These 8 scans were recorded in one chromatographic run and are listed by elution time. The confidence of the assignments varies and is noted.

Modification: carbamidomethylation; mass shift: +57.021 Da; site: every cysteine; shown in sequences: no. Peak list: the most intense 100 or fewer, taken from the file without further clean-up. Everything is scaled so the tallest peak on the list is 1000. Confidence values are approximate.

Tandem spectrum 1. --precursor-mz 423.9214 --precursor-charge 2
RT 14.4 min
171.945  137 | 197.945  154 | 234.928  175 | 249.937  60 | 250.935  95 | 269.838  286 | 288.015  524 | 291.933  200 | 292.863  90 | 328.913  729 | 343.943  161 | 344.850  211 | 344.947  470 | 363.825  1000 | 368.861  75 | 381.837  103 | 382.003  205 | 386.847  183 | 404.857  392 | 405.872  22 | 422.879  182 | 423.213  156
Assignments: no assignments
Likeliest peptide: no confident match

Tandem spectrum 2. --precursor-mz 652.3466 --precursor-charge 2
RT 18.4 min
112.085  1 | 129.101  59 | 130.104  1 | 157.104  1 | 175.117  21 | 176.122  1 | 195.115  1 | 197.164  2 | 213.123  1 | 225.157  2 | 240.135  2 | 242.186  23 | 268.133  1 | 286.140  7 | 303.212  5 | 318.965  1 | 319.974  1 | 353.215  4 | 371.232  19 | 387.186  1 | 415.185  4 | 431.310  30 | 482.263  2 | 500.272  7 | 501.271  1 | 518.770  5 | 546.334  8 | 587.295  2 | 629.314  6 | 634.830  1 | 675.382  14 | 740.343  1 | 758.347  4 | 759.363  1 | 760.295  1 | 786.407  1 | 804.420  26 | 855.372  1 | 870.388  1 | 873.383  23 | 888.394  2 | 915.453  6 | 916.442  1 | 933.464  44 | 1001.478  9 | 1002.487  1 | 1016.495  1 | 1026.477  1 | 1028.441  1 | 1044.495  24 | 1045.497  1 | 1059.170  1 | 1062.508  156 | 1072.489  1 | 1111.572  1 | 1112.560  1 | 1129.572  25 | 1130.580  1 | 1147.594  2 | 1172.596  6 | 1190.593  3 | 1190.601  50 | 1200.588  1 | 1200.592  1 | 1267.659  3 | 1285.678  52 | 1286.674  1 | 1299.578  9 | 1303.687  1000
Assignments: 175.117 is y1, 804.420 is y8, 933.464 is y9, 1062.508 is y10, 1190.601 is y11, 242.186 is b2, 371.232 is b3, 500.272 is b4, 1016.495 is b10, 1129.572 is b11, 786.407 is y8-H2O, 915.453 is y9-H2O, 916.442 is y9-NH3, 1044.495 is y10-H2O, 1172.596 is y11-H2O, 587.295 is y11-NH3++, 225.157 is b2-NH3, 353.215 is b3-H2O, 482.263 is b4-H2O, 1111.572 is b11-H2O, 1303.687 is p, 387.186 is internal KEE, 112.085 is Imm-R-NH3, 176.122 is y1 isotope, 501.271 is b4 isotope, 1045.497 is y10-H2O isotope, 1130.580 is b11 isotope
Likeliest peptide: LKEETTAEGGLR
Estimated probability: 90%
Modified residues: none

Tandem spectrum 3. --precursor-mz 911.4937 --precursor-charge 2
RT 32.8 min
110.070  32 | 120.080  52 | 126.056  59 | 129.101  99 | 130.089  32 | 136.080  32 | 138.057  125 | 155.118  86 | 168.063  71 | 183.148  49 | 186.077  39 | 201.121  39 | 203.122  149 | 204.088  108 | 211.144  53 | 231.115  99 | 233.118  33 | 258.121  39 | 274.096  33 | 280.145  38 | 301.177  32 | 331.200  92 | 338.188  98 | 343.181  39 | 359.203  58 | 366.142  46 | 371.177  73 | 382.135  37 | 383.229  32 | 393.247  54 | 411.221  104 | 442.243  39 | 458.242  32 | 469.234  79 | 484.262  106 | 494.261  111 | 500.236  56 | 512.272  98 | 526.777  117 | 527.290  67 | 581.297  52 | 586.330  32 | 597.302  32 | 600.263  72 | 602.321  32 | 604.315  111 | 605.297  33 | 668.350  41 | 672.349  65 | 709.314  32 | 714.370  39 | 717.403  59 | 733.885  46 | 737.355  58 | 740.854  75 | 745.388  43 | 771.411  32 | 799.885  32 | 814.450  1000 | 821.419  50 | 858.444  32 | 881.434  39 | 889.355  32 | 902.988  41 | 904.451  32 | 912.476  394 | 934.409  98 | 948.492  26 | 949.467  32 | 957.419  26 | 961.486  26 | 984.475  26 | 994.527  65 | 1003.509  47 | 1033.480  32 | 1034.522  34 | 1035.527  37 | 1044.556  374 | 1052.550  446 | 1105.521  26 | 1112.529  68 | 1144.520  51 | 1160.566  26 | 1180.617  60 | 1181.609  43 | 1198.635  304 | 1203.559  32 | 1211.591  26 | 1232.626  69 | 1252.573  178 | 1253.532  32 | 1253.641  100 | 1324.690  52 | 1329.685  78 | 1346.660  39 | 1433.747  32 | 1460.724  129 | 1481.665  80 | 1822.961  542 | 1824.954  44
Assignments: no assignments
Likeliest peptide: unidentified

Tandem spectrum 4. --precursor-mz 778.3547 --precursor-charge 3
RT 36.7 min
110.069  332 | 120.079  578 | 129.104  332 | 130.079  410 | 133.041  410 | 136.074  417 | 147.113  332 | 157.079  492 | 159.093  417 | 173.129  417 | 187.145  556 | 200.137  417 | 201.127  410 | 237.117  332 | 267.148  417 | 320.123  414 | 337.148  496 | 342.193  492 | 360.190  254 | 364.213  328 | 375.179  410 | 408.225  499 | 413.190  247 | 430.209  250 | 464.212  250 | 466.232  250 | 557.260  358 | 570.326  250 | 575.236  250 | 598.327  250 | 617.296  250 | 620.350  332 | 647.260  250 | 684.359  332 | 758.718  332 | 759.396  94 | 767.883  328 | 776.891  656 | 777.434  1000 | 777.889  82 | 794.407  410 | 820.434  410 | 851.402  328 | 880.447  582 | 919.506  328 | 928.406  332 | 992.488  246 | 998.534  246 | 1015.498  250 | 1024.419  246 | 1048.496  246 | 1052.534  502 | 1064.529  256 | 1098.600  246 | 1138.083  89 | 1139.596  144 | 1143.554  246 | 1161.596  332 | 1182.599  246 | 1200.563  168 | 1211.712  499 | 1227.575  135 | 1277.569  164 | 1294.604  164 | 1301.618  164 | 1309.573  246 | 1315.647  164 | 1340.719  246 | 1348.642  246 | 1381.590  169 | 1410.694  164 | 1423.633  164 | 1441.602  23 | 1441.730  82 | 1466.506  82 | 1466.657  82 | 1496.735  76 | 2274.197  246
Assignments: no assignments
Likeliest peptide: unidentified

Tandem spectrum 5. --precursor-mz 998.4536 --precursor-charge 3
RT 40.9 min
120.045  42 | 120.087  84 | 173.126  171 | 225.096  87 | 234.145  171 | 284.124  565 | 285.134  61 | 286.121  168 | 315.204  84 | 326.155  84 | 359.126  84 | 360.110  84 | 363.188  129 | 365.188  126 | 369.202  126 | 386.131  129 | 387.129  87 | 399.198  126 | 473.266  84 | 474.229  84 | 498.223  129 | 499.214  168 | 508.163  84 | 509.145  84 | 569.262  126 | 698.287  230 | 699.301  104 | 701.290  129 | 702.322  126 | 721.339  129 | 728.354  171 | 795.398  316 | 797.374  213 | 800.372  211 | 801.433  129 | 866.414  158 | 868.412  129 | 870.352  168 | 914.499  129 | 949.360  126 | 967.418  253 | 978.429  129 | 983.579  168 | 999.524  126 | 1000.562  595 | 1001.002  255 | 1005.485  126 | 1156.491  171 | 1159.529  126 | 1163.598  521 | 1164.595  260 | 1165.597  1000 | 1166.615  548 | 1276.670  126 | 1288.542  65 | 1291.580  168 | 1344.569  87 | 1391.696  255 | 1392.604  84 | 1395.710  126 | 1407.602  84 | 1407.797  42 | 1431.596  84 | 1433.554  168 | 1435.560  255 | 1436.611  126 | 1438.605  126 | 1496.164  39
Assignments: no assignments
Likeliest peptide: not identified

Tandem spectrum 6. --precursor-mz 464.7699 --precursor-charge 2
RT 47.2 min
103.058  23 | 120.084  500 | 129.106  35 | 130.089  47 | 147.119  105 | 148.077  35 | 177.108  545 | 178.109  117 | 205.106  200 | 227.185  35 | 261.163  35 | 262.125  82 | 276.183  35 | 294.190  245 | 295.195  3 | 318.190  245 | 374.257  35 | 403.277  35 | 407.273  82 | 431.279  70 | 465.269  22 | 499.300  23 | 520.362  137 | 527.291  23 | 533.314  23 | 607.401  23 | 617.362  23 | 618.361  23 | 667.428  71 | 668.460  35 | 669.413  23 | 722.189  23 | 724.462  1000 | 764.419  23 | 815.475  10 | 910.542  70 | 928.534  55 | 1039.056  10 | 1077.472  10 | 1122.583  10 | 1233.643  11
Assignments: no assignments
Likeliest peptide: unidentified

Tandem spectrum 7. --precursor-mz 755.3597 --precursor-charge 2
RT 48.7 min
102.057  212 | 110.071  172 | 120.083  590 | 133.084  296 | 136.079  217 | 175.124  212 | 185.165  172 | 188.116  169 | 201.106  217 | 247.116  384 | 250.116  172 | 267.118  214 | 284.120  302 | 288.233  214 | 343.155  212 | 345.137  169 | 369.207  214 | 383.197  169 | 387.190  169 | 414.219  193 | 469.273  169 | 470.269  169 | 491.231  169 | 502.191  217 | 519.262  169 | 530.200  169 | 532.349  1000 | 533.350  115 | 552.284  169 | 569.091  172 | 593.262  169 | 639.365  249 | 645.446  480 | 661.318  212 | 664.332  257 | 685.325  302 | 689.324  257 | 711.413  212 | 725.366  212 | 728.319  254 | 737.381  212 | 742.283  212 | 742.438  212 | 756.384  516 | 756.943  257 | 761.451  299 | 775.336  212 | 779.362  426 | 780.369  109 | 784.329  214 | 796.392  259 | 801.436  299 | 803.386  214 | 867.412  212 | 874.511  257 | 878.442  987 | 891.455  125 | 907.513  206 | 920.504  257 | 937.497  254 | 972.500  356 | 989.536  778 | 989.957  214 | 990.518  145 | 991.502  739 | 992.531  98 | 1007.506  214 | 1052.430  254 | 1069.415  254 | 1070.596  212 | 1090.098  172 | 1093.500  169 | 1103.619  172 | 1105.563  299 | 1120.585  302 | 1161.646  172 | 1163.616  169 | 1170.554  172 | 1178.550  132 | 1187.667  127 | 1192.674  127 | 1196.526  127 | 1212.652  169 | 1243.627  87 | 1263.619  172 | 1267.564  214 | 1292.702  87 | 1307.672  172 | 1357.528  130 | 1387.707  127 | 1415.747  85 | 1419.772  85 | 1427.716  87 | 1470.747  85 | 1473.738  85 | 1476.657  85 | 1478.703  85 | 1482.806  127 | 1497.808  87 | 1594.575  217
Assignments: no assignments
Likeliest peptide: no reliable match

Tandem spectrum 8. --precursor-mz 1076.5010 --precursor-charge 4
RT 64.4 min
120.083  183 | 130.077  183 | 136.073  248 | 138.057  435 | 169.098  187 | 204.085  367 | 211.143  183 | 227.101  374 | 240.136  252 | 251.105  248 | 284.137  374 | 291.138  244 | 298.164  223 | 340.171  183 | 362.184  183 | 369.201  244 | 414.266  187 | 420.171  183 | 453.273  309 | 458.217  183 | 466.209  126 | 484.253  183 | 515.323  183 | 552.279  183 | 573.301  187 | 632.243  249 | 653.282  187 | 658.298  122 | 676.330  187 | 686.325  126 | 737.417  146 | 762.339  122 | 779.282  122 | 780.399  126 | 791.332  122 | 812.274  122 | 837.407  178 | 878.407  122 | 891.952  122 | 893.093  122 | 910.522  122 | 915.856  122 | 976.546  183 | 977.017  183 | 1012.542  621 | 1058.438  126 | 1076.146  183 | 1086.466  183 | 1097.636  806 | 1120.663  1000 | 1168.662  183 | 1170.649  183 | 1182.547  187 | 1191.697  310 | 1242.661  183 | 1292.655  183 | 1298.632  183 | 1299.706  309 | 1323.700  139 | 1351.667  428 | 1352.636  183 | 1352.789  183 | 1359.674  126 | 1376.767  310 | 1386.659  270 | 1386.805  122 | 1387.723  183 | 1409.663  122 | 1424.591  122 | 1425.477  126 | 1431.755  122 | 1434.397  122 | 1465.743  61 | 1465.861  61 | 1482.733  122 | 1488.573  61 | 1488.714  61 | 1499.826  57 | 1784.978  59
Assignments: no assignments
Likeliest peptide: no reliable match

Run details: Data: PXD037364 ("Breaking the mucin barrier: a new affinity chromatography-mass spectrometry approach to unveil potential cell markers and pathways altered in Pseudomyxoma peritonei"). Organisms in this study: Homo sapiens and Trypanosoma cruzi cruzi. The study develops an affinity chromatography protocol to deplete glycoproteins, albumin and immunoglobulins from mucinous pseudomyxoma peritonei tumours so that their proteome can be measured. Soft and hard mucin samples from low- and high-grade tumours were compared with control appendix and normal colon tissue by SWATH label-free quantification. Digestion of the proteins employed trypsin. The data come from TripleTOF 6600.